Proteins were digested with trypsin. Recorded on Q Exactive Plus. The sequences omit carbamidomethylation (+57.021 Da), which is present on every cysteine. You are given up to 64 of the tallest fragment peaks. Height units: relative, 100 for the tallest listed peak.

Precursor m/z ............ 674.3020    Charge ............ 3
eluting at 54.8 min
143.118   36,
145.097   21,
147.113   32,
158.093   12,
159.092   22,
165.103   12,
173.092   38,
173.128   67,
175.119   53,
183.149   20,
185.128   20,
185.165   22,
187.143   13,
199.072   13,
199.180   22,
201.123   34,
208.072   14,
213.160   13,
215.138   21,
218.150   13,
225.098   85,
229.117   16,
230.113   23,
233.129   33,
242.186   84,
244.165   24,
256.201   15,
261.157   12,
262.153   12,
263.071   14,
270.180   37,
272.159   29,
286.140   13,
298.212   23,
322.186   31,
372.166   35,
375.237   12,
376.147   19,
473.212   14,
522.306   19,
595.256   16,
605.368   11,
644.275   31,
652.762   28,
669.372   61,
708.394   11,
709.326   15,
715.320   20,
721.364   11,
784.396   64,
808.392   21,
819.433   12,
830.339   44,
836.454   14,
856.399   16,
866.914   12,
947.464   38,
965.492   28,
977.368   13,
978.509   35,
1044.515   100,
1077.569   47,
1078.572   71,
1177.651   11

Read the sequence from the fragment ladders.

Precursor m/z 674.3020, charge 3+, neutral mass 2019.884 Da.

y ladder, read from the C-terminal end, beginning with water plus a proton (19.018):
y1 175.119: +156.101 = R
y2 262.153: +87.034 = S
y3 375.237: +113.084 = L/I
y4 522.306: +147.069 = F
y5 669.372: +147.066 = F
y6 784.396: +115.024 = D
y7 947.464: +163.068 = Y
y8 1044.515: +97.051 = P
MH+ exceeds the last y ion by 976.38, corresponding to a gap of unknown composition

b series, read from the N-terminus, beginning at a proton (1.007):
b2 225.098: +224.091 = tentatively H + S, order unknown
b3 372.166: +147.068 = F
b4 473.212: +101.046 = T
b6 644.275: +171.063 = tentatively G + N, order unknown
b7 715.320: +71.045 = A
b8 830.339: +115.019 = D
b9 977.368: +147.029 = M(+15.99)

Partial sequence: (224.091 Da)FT(171.063 Da)ADM[Oxidation]PYDFFLSR. Any L could be I.

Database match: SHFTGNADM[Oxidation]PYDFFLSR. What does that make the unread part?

SH weighs 224.091, for the gap of 224.091.
GN weighs 171.064, for the gap of 171.063.
The whole peptide comes to 2019.879 Da, against 2019.884 measured.

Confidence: confident
Fragment annotation: [(158.093, "y1-NH3"), (175.119, "y1"), (225.098, "b2"), (262.153, "y2"), (372.166, "b3"), (375.237, "y3"), (376.147, "int PYD"), (473.212, "b4"), (522.306, "y4"), (644.275, "b6"), (669.372, "y5"), (715.320, "b7"), (784.396, "y6"), (830.339, "b8"), (947.464, "y7"), (977.368, "b9"), (1044.515, "y8")]